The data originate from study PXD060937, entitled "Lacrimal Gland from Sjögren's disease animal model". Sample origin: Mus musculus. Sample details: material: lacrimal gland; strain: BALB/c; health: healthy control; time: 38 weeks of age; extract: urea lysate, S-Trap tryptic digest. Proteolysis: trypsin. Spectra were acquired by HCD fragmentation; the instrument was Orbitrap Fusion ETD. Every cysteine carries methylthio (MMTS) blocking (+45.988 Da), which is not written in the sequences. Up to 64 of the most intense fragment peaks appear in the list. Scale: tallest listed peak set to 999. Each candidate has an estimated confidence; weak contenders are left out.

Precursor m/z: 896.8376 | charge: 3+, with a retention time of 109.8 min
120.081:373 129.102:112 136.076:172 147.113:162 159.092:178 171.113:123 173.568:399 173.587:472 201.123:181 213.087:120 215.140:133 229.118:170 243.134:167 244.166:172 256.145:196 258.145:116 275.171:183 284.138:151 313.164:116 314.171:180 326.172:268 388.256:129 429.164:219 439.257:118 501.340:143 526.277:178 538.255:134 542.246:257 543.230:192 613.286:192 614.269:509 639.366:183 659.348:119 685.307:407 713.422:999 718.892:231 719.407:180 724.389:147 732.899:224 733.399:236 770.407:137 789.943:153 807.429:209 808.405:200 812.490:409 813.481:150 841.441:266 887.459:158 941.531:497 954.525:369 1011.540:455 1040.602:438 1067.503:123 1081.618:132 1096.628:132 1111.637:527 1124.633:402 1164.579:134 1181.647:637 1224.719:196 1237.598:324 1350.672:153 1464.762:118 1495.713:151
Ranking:
1. FGLAHLMALGLGPWLAVEVPDLIQK: confident, 99%
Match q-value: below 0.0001 | Protein's organism: Mus musculus | Residues the ladder does not order: F1-H5, P13-W14, P20-D21
Fragment ions:
120.081 373 F immonium
129.102 112 y1-18
136.076 172 ?
147.113 162 y1
159.092 178 W immonium
171.113 123 int GL
173.568 399 ?
173.587 472 ?
201.123 181 int VE-28
213.087 120 int PD
215.140 133 ?
229.118 170 int VE
243.134 167 ?
244.166 172 ?
256.145 196 int PW-28
258.145 116 y2-17
275.171 183 y2
284.138 151 int PW
313.164 116 ?
314.171 180 ?
326.172 268 int EVP
388.256 129 y3
429.164 219 ?
439.257 118 int PDLI
501.340 143 y4
526.277 178 b5
538.255 134 ?
542.246 257 ?
543.230 192 ?
613.286 192 ?
614.269 509 ?
639.366 183 b6
659.348 119 ?
685.307 407 ?
713.422 999 y6
718.892 231 ?
719.407 180 ?
724.389 147 ?
732.899 224 b14^2
733.399 236 b14^2 iso1
770.407 137 b7
789.943 153 ?
807.429 209 ?
808.405 200 ?
812.490 409 y7
813.481 150 ?
841.441 266 b8
887.459 158 ?
941.531 497 y8
954.525 369 b9
1011.540 455 b10
1040.602 438 y9
1067.503 123 ?
1081.618 132 ?
1096.628 132 a11
1111.637 527 y10
1124.633 402 b11
1164.579 134 ?
1181.647 637 b12
1224.719 196 y11
1237.598 324 ?
1350.672 153 ?
1464.762 118 ?
1495.713 151 ?